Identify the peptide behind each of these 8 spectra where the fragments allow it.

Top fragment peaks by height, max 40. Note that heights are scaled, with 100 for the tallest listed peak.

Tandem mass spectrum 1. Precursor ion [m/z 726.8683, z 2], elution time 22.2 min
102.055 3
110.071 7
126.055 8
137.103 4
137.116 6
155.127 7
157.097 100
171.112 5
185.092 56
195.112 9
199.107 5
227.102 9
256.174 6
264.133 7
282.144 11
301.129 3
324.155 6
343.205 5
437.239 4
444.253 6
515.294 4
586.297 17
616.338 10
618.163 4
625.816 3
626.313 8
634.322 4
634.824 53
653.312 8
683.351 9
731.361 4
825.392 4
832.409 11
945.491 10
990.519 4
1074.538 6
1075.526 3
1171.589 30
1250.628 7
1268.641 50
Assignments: 157.097: a2; 185.092: b2; 634.824: y12^2; 1268.641: y12; 1171.589: y11; 586.297: y11^2; 282.144: b3; 832.409: y8; 945.491: y9; 616.338: y6; 227.102: internal PE; 683.351: y13^2; 195.112: internal PP; 653.312: internal PPELTD; 626.313: y12-17^2; 264.133: b3-18; 155.127: y1; 1250.628: y12-18; 444.253: y4; 137.116: y1-18; 1074.538: y10; 324.155: internal PPE; 256.174: y2; 343.205: y3; 199.107: internal PE-28; 437.239: internal PPEL; 731.361: y7; 515.294: y5; 625.816: y12-18^2; 102.055: Imm-E
Candidate: SPPPELTDTATSTK[Label:13C(6)15N(2)] (0.99)
Precursor error: -1.0 ppm | Intensity explained: 91% | Source protein: Proliferation marker protein Ki-67 (MKI67, P46013) | Measured neutral mass: 1451.722 Da

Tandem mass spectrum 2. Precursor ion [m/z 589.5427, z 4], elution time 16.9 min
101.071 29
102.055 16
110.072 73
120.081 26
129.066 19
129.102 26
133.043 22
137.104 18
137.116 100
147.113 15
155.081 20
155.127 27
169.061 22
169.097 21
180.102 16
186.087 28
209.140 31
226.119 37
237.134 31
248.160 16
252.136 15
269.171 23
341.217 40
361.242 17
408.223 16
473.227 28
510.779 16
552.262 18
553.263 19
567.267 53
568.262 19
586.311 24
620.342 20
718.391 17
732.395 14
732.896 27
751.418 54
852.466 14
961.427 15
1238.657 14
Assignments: 137.116: y1-18; 110.072: Imm-H; 341.217: internal VQL; 209.140: a2; 237.134: b2; 101.071: Imm-Q; 473.227: y4; 155.127: y1; 586.311: y5; 133.043: Imm-C(cam); 102.055: Imm-E; 961.427: y8
Candidate: HVQLTHDK[Label:13C(6)15N(2)]VEAQSC[Carbamidomethyl]QLC[Carbamidomethyl]GTK[Label:13C(6)15N(2)] (0.90)
Precursor error: -1.1 ppm | Intensity explained: 41% | Source protein: PR domain zinc finger protein 15 (PRDM15, P57071) | Measured neutral mass: 2354.142 Da

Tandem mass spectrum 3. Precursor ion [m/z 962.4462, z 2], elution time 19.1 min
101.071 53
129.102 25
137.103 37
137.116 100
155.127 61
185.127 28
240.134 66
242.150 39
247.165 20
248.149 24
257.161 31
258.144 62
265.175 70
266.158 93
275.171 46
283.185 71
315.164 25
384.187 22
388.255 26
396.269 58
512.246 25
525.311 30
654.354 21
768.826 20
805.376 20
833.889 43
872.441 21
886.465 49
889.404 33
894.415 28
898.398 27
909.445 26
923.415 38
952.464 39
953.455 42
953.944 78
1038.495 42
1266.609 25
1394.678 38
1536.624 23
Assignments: 953.944: precursor-17^2; 240.134: b3-18; 258.144: b3; 101.071: Imm-Q; 275.171: y2; 833.889: y15^2; 953.455: precursor-18^2; 889.404: b17^2; 257.161: y2-18; 894.415: y7; 388.255: y3; 315.164: b4; 512.246: b6-18; 129.102: y1-18; 1536.624: b15; 384.187: b5-18; 768.826: b15^2; 805.376: y14^2
Candidate: GSLGSQGAKDEPEEELQK plus a sodium ion in place of a proton (+21.982 Da), site not determined (0.40); else another sequence or form (0.60)
Measured neutral mass: 1922.878 Da

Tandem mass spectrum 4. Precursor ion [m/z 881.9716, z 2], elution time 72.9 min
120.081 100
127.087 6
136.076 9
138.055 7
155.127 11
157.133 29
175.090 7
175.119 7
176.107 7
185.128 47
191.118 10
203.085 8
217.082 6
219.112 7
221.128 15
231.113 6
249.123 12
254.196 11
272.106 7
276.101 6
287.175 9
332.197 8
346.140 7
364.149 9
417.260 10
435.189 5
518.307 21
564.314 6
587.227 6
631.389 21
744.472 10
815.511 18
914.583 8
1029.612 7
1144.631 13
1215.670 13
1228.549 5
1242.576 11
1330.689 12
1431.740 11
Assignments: 120.081: Imm-F; 185.128: b2; 157.133: a2; 518.307: y4; 631.389: y5; 815.511: y7; 221.128: internal FT-28; 1144.631: y10; 1215.670: y11; 249.123: internal FT; 1330.689: y12; 254.196: y2; 155.127: y1; 1431.740: y13; 191.118: internal AF-28; 744.472: y6; 417.260: y3; 364.149: internal FTD; 136.076: Imm-Y; 332.197: b3; 914.583: y8; 346.140: internal FTD-18; 1029.612: y9; 219.112: internal AF; 564.314: y10-17^2; 231.113: internal FT-18; 217.082: internal TD; 435.189: internal AFTD
Candidate: IAFTDADDVAILTYVK[Label:13C(6)15N(2)] (0.99)
Precursor error: +0.4 ppm | Intensity explained: 84% | Source protein: Telomeric repeat-binding factor 2-interacting protein 1 (TERF2IP, Q9NYB0) | Measured neutral mass: 1761.929 Da

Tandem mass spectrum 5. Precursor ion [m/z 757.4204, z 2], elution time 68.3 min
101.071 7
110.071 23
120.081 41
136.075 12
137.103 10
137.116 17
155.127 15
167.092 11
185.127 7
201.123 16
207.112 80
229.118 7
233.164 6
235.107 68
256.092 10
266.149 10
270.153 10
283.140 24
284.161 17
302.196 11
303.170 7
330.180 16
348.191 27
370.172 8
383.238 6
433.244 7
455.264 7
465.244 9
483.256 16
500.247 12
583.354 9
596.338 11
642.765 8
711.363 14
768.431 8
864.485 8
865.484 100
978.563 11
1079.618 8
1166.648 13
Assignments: 865.484: y8; 207.112: a2; 235.107: b2; 120.081: Imm-F; 348.191: b3; 283.140: internal PGQ; 137.116: y1-18; 201.123: internal LS; 483.256: internal PGQSL; 330.180: b3-18; 155.127: y1; 1166.648: y11; 978.563: y9; 596.338: internal PGQSLI; 270.153: y2; 583.354: y5; 768.431: y7; 370.172: internal PGQS; 1079.618: y10; 101.071: Imm-Q; 229.118: internal ID; 433.244: y8^2; 383.238: y3
Candidate: SFLSTLPGQSLIDK[Label:13C(6)15N(2)] (0.99)
Precursor error: -1.1 ppm | Intensity explained: 74% | Source protein: DNA-directed RNA polymerase I subunit RPA1 (POLR1A, O95602) | Measured neutral mass: 1512.826 Da

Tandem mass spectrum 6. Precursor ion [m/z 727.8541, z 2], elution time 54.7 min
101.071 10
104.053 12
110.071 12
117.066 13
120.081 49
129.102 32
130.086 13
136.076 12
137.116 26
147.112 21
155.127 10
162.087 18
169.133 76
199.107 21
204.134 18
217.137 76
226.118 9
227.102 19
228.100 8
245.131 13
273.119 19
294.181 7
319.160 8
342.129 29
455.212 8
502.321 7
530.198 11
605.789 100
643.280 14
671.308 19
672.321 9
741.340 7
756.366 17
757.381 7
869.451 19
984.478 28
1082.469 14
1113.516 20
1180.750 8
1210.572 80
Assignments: no ion series assigned
Candidate: no reliable match
Measured neutral mass: 1453.694 Da

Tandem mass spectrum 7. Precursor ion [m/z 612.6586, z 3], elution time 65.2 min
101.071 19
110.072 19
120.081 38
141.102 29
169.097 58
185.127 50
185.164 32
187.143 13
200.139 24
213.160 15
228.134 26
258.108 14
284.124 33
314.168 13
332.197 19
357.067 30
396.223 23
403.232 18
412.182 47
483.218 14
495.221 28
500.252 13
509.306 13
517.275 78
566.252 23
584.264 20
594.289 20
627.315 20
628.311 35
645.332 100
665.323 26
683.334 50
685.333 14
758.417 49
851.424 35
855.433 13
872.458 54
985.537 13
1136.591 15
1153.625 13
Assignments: 645.332: y5; 517.275: y4; 169.097: b2; 872.458: y7; 185.127: y1; 683.334: b7; 758.417: y6; 412.182: internal PGEQ; 120.081: Imm-F; 851.424: b9; 628.311: y5-17; 284.124: internal PGE; 141.102: a2; 228.134: internal LN; 665.323: b7-18; 200.139: internal LN-28; 566.252: b6-18; 396.223: internal PALN; 584.264: b6; 101.071: Imm-Q; 332.197: y2; 403.232: y3; 483.218: b5; 258.108: internal EQ; 1153.625: y10; 500.252: y4-17; 985.537: y8; 509.306: internal PALNL; 855.433: y7-17
Candidate: APGEQTVPALNLQNAFR[Label:13C(6)15N(4)] (0.99)
Precursor error: -1.4 ppm | Intensity explained: 81% | Source protein: FACT complex subunit SPT16 (SUPT16H, Q9Y5B9) | Measured neutral mass: 1834.954 Da

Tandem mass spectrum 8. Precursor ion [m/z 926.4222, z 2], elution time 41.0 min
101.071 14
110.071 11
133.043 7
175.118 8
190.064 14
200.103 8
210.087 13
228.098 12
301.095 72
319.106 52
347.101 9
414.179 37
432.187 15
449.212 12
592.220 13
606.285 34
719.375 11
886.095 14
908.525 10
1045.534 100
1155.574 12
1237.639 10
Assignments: 1045.534: y10; 301.095: b2-18; 319.106: b2; 414.179: b3-18; 606.285: y5; 432.187: b3; 101.071: Imm-Q; 190.064: a1; 592.220: b4; 1155.574: y11-18; 719.375: y6; 347.101: internal GC[Carbamidomethyl]E; 133.043: Imm-C(cam)
Candidate: [Carbamidomethyl]-C[Carbamidomethyl]TLC[Carbamidomethyl]SQPGATIGC[Carbamidomethyl]EIK (0.40); else another sequence or form (0.60)
Measured neutral mass: 1850.830 Da

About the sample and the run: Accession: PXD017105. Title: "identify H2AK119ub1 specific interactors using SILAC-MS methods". The sample was obtained from Homo sapiens. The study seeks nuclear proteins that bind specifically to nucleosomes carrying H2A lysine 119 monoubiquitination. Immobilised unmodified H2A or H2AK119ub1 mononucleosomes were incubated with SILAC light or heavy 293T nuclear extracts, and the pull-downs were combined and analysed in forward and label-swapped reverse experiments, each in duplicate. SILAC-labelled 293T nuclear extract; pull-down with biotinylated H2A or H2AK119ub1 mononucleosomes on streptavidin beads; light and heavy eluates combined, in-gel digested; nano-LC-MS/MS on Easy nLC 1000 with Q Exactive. Recorded for this sample: strain: HEK293T; material: nuclear extract pull-down; extract: mononucleosome pull-down, in-gel digest; bait: H2AK119ub1 mononucleosome and unmodified H2A mononucleosome mixed. Peptides were produced with trypsin as the protease. Note that the data were acquired on Q Exactive with HCD fragmentation.